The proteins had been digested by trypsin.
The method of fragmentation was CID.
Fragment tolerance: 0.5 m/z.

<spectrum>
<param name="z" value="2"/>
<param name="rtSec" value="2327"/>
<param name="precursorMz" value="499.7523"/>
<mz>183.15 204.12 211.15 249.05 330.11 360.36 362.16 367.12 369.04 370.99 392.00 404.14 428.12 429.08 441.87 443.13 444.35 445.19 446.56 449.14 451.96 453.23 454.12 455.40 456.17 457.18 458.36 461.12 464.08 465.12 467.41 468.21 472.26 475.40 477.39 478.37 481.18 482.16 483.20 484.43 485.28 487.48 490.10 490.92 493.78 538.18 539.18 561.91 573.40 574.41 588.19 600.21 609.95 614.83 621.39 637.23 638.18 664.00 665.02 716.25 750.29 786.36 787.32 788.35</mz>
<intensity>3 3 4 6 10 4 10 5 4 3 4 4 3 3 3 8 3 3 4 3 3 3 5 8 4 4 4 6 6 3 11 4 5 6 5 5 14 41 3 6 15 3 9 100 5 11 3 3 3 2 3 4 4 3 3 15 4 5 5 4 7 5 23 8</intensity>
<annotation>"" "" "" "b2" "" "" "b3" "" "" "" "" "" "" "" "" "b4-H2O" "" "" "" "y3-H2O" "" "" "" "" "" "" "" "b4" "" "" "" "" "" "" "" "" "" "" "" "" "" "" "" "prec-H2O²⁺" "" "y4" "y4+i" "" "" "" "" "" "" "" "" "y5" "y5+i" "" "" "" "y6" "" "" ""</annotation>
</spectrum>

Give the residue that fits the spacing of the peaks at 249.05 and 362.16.
With a residue mass of 113.08, leucine or isoleucine (L/I) matches the gap of 113.11.

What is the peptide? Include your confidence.
M(ox)TLVAYER (prob. 95%)

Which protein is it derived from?
DNA recombination protein RmuC (rmuC, P0AG72), residues 259 to 266.

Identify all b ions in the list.
b2, b3 and b4.